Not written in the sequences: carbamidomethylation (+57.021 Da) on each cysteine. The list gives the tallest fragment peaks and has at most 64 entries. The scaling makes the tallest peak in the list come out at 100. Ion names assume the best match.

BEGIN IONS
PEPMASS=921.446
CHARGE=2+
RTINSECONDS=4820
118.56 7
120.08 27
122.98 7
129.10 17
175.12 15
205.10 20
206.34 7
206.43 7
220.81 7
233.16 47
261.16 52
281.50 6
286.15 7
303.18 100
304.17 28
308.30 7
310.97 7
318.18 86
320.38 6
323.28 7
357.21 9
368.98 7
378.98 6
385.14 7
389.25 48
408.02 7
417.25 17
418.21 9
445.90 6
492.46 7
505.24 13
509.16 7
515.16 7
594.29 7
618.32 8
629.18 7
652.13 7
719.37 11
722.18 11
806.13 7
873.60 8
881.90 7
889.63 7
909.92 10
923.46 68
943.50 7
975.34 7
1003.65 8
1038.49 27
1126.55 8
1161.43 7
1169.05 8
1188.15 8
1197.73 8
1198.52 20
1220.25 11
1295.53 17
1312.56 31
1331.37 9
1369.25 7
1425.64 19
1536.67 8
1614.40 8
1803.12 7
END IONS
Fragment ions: 175.12 [y1]; 303.18 [y2]; 418.21 [y3]; 505.24 [y4]; 618.32 [y5]; 719.37 [y6]; 923.46 [y8]; 1038.49 [y9]; 1198.52 [y10]; 1312.56 [y11]; 1425.64 [y12]; 261.16 [b2]; 318.18 [b3]; 417.25 [b4]; 286.15 [y2-NH3]; 1295.53 [y11-NH3]; 233.16 [a2]; 389.25 [a4]; 205.10 [internal FG]; 304.17 [internal FGV]; 120.08 [imm(F)]
Call: IFGVINCN[Deamidated]GFTLSDQR (prob. 99%)
PTMs: deamidation on N8; Elemental formula: C80H124N22O26S; Monoisotopic mass: 1840.8778 Da; Share of listed intensity explained: 67%; Protein: Histone-lysine N-methyltransferase SMYD1 (SMYD1, Q8NB12); Location: 173-188; Species: Homo sapiens; Order not shown by the fragments: I1-F2, G9-F10

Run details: The sample derives from Homo sapiens. The sample: clinical group: histologically normal; time: adult; material: heart; extract: basic reversed-phase peptide fractionation; method: basic reversed-phase fractionation, LTQ Orbitrap Elite; fraction: 03. Fragmentation: HCD.